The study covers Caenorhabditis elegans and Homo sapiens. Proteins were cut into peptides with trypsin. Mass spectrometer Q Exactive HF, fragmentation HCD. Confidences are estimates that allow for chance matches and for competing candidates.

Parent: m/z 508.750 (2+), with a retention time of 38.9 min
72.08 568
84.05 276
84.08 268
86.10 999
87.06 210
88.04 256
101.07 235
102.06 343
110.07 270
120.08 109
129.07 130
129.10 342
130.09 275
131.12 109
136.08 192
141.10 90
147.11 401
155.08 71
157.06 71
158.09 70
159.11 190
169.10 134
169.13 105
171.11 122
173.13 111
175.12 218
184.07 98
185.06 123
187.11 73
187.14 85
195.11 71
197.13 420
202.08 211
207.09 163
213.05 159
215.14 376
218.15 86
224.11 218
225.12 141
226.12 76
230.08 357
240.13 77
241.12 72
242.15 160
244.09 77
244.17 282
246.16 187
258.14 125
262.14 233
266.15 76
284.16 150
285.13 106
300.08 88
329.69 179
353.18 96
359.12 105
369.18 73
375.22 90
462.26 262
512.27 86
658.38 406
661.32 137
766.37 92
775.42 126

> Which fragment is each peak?
147.11,y1
262.14,y2
375.22,y3
462.26,y4
658.38,y6
329.69,y6²⁺
230.08,b2
359.12,b3
129.10,y1-H2O
130.09,y1-NH3
213.05,b2-NH3
87.06,a1
202.08,a2
266.15,int PVS-H2O
284.16,int PVS
512.27,int PVSID
72.08,Imm-V
84.05,Imm-E-H2O
84.08,Imm-K-NH3
86.10,Imm-L/I
88.04,Imm-D
102.06,Imm-E

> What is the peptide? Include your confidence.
{"NDEPVSIDK": 0.99}